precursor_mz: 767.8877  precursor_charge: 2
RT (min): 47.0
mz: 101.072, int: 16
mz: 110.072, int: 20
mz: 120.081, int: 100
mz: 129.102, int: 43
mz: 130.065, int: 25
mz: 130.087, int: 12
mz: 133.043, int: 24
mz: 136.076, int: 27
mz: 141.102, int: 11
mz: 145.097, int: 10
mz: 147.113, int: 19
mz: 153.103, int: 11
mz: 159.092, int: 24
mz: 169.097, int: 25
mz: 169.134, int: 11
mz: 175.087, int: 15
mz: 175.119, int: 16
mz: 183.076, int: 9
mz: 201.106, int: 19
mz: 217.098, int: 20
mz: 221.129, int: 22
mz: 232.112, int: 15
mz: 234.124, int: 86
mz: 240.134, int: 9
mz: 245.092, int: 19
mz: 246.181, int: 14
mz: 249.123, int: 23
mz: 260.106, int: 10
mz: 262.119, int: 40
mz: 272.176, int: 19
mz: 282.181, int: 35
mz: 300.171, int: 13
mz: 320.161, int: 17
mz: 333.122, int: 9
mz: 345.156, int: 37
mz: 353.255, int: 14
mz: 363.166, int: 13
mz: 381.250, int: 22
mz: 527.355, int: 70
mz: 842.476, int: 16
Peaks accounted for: [(120.081, "imm. F"), (129.102, "y1-18"), (130.087, "y1-17"), (133.043, "imm. C(cam)"), (141.102, "internal PA-28"), (147.113, "y1"), (159.092, "imm. W"), (169.097, "internal PA"), (221.129, "internal FT-28"), (232.112, "internal C[Carbamidomethyl]V-28"), (234.124, "a2"), (245.092, "b2-17"), (246.181, "y2"), (249.123, "internal FT"), (260.106, "internal C[Carbamidomethyl]V"), (262.119, "b2"), (282.181, "internal PAL"), (320.161, "internal FTA"), (333.122, "internal TAC[Carbamidomethyl]"), (345.156, "b3-18"), (363.166, "b3"), (381.250, "internal PALV"), (527.355, "y5"), (842.476, "y7")]
Best match: NFTAC[Carbamidomethyl]VWEPALVK, high, 99%
Formula: C71H107N17O19S; Monoisotopic mass: 1533.7650 Da; Mass error: -2.7 ppm; Cleavages seen: 6 of 12; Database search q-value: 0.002; Observed mass: 1533.761 Da; Residues the ladder does not order: N1-F2, A4-V6, W7-E8, P9-L11

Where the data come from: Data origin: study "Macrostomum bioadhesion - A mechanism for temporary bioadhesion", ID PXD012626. The specimen is from Macrostomum lignano. Experimental condition: strain: DV1. For digestion, trypsin was used. Measured on Q Exactive (HCD).